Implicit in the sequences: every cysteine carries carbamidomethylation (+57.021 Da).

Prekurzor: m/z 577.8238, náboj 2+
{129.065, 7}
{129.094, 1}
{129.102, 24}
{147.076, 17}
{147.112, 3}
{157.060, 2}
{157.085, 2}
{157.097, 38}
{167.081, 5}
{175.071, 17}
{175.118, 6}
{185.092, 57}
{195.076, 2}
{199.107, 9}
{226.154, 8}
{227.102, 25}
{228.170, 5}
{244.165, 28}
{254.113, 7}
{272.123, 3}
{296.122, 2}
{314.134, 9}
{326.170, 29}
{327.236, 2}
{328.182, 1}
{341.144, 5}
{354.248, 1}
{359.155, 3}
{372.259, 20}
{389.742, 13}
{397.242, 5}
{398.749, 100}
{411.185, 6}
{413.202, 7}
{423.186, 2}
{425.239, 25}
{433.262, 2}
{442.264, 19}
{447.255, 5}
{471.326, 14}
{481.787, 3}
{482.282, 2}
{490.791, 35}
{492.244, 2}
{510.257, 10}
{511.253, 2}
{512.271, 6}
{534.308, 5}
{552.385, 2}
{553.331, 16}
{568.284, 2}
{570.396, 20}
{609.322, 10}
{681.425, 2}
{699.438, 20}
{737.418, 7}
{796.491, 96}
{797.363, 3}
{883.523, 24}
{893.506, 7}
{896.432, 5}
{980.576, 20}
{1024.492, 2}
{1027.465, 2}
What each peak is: 147.112 y1 +K, 244.165 y2 +P, 372.259 y3 +K, 471.326 y4 +V, 570.396 y5 +V, 699.438 y6 +E, 796.491 y7 +P, 398.749 y7²⁺, 883.523 y8 +S, 442.264 y8²⁺, 980.576 y9 +P, 490.791 y9²⁺, 534.308 y10²⁺ +S, 175.071 b2 +SS, 272.123 b3 +P, 359.155 b4 +S, 129.102 y1-H2O, 226.154 y2-H2O, 354.248 y3-H2O, 681.425 y6-H2O, 389.742 y7-H2O²⁺, 433.262 y8-H2O²⁺, 481.787 y9-H2O²⁺, 482.282 y9-NH3²⁺, 157.060 b2-H2O, 254.113 b3-H2O, 341.144 b4-H2O, 147.076 a2, 157.097 int SP-CO, 167.081 int SP-H2O, 185.092 int SP, 199.107 int PE-CO, 227.102 int PE, 228.170 int VK, 296.122 int SPE-H2O, 314.134 int SPE, 326.170 int PEV, 327.236 int VVK, 411.185 int PSPE, 413.202 int SPEV, 425.239 int PEVV, 510.257 int PSPEV, 553.331 int PEVVK, 609.322 int PSPEVV
ID: SSPSPEVVKPK - 0.99
Modified residues: none
Calculated mass: 1153.6343 Da
Precursor error: -1.1 ppm
Share of listed intensity explained: 91%
Backbone bonds with an ion: 10 of 10
Taxon: Homo sapiens
Measured neutral mass: 1153.633 Da
Order not shown by the fragments: none

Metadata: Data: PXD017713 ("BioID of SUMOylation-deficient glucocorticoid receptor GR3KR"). Organism: Homo sapiens. Sample conditions: strain: Flp-In 293 T-REx; material: cells; genotype: BirA*-GR3KR SUMOylation-deficient glucocorticoid receptor (K277,293,703R), tetracycline-inducible; treatment: dexamethasone; time: 6 h; extract: Strep-Tactin biotin pull-down. The digest was prepared with trypsin. Peptides were fragmented with HCD and the spectra were recorded on LTQ Orbitrap Elite.